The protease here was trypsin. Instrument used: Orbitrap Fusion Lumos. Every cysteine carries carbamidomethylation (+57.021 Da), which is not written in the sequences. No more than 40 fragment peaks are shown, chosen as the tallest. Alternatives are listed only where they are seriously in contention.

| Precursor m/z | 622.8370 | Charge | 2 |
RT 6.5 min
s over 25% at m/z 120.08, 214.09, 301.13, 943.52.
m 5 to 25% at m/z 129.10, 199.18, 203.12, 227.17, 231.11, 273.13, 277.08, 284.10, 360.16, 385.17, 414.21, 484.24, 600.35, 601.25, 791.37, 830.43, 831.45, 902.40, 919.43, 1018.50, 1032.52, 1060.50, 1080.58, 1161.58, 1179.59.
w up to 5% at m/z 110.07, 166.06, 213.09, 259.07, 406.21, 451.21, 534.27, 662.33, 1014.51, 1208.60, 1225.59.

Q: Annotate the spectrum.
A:
m/z 406.21: y3 +MQK
m/z 534.27: y4 +Q
m/z 662.33: y5 +Q
m/z 791.37: y6 +E
m/z 919.43: y7 +Q
m/z 1018.50: y8 +V
m/z 227.17: b2 +LL
m/z 129.10: y1-H2O
m/z 902.40: y7-NH3
m/z 451.21: y7-H2O 2+
m/z 199.18: a2

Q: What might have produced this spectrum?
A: LLVQEQQMQK, 0.99

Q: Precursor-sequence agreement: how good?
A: Error in ppm: 0.0 (calculated m/z 622.8370).

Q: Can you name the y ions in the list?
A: y3, y4, y5, y6, y7 and y8.

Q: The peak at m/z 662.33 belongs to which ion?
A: You are looking at y5 at m/z 662.33, which corresponds to the last 5 residues (QQMQK), charge 1+.

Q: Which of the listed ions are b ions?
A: b2.